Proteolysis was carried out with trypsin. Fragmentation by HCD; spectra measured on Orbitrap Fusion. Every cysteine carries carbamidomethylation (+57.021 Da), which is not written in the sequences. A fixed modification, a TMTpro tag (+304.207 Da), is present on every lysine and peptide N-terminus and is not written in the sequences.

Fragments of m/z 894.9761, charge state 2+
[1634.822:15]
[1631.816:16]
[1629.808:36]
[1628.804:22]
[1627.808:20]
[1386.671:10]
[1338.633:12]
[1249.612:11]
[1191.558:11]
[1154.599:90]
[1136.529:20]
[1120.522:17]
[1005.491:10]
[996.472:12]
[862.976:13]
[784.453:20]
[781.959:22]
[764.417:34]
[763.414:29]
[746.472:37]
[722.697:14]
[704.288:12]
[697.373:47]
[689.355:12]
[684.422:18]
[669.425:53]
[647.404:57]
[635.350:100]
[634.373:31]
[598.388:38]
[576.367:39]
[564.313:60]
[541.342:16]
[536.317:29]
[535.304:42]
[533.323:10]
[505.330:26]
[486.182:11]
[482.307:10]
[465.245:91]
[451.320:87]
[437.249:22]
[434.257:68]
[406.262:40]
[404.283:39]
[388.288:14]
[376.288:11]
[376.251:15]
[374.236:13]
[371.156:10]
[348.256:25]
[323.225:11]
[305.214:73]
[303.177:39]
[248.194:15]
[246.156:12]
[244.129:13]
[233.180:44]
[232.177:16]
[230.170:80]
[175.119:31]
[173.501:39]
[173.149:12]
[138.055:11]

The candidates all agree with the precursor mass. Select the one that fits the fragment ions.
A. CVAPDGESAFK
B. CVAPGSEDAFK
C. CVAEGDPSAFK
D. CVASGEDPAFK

Choice B (CVAPGSEDAFK). How many b and y ions match? 10 for A, 12 for B, 10 for C and 10 for D.

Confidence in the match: confident, 99%
Explained peaks: {"y1": 451.320, "y2": 598.388, "y3": 669.425, "y4": 784.453, "y8": 1154.599, "b1": 465.245, "b2": 564.313, "b3": 635.350, "b7": 1005.491, "b8": 1120.522, "b9": 1191.558, "b10": 1338.633, "a1": 437.249, "a2": 536.317, "int(PGSE)": 371.156, "int(PGSED)": 486.182, "whole tag": 305.214}